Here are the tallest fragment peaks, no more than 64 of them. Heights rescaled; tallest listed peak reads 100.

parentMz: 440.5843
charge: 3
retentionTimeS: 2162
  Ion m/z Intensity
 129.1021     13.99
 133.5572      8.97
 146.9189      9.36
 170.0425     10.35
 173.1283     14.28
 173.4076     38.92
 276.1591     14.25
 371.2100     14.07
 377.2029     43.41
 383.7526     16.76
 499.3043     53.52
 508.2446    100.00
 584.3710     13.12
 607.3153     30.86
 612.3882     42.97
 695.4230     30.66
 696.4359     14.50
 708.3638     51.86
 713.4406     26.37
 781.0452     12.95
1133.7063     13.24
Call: KLWALTVMTEK (confident)
PTMs: none; Formula: C61H102N14O16S; Mass error: -0.6 ppm; Matched intensity: 73%; Backbone bonds with an ion: 6 of 10; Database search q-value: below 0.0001; From protein: Pyridoxamine 5'-phosphate oxidase (FEAC_23450, A0A0D8FS44); Position in protein: 114-124; Taxon: Ferrimicrobium acidiphilum
Peaks accounted for: {"129.1021": "y1-H2O", "276.1591": "y2", "371.2100": "LWA internal", "377.2029": "y3", "499.3043": "b4", "508.2446": "y4", "607.3153": "y5", "612.3882": "b5", "695.4230": "b6-H2O", "708.3638": "y6", "713.4406": "b6"}

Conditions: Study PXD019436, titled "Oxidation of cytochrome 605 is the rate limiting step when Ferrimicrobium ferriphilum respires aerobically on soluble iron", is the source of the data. The sample originates from Ferrimicrobium acidiphilum DSM 19497. Experimental condition: strain: DSM 19497; material: cells. The protease used was trypsin. Acquisition details: instrument Orbitrap Fusion, fragmentation HCD.